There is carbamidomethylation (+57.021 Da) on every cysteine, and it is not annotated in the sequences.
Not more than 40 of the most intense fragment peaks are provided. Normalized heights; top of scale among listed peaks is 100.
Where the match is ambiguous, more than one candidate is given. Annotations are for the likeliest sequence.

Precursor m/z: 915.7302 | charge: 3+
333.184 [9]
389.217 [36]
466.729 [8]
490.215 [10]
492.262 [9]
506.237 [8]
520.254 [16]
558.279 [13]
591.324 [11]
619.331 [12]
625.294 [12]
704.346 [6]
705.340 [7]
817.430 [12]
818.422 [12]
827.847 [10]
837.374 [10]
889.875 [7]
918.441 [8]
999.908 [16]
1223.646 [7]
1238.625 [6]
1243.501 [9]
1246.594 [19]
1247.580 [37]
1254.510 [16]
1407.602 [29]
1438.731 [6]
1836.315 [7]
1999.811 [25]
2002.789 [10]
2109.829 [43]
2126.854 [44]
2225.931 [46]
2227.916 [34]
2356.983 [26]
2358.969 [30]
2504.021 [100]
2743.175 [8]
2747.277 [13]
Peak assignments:
y3: 333.184
y6: 704.346
y7: 817.430
y8^2+: 466.729
y11: 1247.580
y12: 1407.602
y17^2+: 999.908
y18: 2126.854
y19: 2225.931
y20: 2356.983
y21: 2504.021
b3: 389.217
b4: 520.254
b5: 619.331
y18-NH3: 2109.829
y21-H2O^2+: 1243.501
a4: 492.262
Candidate peptides:
1) LQFMVQGCENMCPSMN(+0.98)LFSHGTR | 95%
Modified residues: deamidation on N16 | Chemical formula: C114H177N33O36S5 | Calculated mass: 2744.1638 Da | Precursor mass error: +1.8 ppm | Share of listed intensity explained: 61% | Protein: Acrosomal protein SP-10 (Acrv1, P50289) | Protein positions: 224-246 | Species: Mus musculus

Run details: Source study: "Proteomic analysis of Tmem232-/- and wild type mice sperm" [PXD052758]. Sample source (organism): Mus musculus. Experimental condition: material: sperm from caudal epididymis; time: 8 weeks old; multiplexed genotypes: Tmem232 knockout and wild type. The proteins were cleaved with trypsin. Tandem mass spectra were obtained on timsTOF Pro. Fragment peaks have been charge-reduced to 1+ wherever their charge could be determined.